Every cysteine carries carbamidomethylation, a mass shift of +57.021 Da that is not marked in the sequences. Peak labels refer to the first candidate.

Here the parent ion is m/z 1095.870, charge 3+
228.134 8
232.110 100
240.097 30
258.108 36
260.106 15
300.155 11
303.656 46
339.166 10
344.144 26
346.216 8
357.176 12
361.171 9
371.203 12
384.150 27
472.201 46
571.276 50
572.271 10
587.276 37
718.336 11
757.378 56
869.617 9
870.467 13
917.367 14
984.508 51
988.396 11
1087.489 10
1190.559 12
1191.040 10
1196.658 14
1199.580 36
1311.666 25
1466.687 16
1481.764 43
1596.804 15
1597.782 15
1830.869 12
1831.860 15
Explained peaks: 371.203 [y3 +HSK] | 587.276 [y5 +SE] | 757.378 [y7 +GI] | 870.467 [y8 +I] | 984.508 [y9 +N] | 1196.658 [y11 +LV] | 1311.666 [y12 +D] | 1596.804 [y15 +DGL] | 1199.580 [y23(2+)] | 344.144 [b3 +DVE] | 472.201 [b4 +Q] | 571.276 [b5 +V] | 718.336 [b6 +F] | 1190.559 [y23-18(2+)] | 228.134 [QV internal] | 240.097 [EQ-18 internal] | 258.108 [EQ internal] | 339.166 [VEQ-18 internal] | 357.176 [VEQ internal] | 384.150 [PGND internal]
Best match: DVEQVFVAPGNDGM(ox)TLDGLDLVNIGISEHSK (prob. 90%)
Modifications: oxidation on M14
Elemental formula: C141H225N37O51S
Share of listed intensity explained: 60%
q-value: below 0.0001
Taxon: Streptococcus mutans
Order not shown by the fragments: D1-E3, V7-A8, P9-L16, D17-L19, L21-V22, G25-I26, S27-E28, H29-K31

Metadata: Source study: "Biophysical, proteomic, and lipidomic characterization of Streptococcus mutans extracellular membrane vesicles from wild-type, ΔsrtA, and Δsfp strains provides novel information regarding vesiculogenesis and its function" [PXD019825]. The material is from Streptococcus mutans serotype C. The digest was prepared with trypsin. Acquisition was done on Q Exactive HF.